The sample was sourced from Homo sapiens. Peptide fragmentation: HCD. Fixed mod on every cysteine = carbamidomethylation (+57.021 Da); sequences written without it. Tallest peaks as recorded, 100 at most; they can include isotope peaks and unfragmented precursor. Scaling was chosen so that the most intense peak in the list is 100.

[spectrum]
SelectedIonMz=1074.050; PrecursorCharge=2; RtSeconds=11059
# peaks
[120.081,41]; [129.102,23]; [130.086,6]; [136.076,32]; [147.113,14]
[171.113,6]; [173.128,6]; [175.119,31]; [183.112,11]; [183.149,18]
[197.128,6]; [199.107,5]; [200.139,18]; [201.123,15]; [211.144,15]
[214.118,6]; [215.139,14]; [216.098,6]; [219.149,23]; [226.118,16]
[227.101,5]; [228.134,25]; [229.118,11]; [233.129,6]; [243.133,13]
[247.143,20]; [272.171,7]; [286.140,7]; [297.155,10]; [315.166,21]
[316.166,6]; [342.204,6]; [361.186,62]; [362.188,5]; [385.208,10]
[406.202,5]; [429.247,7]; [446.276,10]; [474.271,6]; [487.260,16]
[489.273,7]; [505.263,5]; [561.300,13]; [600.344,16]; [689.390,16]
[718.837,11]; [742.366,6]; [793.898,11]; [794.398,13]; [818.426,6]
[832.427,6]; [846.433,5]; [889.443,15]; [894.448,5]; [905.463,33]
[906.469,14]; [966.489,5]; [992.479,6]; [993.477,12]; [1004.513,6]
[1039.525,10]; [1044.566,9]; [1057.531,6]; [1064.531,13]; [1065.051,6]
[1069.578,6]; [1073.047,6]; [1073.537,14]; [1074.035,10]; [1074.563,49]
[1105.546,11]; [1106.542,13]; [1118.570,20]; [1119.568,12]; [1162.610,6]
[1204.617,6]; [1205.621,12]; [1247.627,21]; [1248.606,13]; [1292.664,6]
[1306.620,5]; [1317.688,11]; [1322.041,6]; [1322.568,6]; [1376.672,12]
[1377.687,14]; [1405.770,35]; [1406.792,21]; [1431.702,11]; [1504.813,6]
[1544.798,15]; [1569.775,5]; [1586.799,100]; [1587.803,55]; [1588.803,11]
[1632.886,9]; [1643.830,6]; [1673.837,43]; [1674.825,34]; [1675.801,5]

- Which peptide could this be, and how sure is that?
  #1 FVNISPLEENVSESLNSLR, probability 0.99

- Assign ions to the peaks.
  - imm(F), 120.081
- y1, 175.119
- a2, 219.149
- b2, 247.143
- internal-NIS-H2O, 297.155
- internal-NIS, 315.166
- internal-NIS isotope, 316.166
- b3, 361.186
- b3 isotope, 362.188
- a4, 446.276
- b4, 474.271
- y4, 489.273
- b5, 561.300
- y6, 689.390
- y14²⁺, 793.898
- y14²⁺ isotope, 794.398
- y7, 818.426
- y8, 905.463
- y8 isotope, 906.469
- parent-H2O²⁺, 1065.051
- y10, 1118.570
- y10 isotope, 1119.568
- y11, 1247.627
- y12, 1376.672
- y12 isotope, 1377.687
- y14-NH3, 1569.775
- y14, 1586.799
- y14 isotope, 1587.803
- y14 2nd isotope, 1588.803
- y15, 1673.837

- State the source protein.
  Kinesin-like protein KIFC1 (KIFC1, Q9BW19), residues 637 to 655.

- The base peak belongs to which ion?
  The peak at m/z 1586.799 is the ion y14, which here means the last 14 residues (PLEENVSESLNSLR), charge 1+.

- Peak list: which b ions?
  b2, b3, b4 and b5.

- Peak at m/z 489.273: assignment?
  The ion y4 accounts for m/z 489.273: the last 4 residues (NSLR), charge 1+.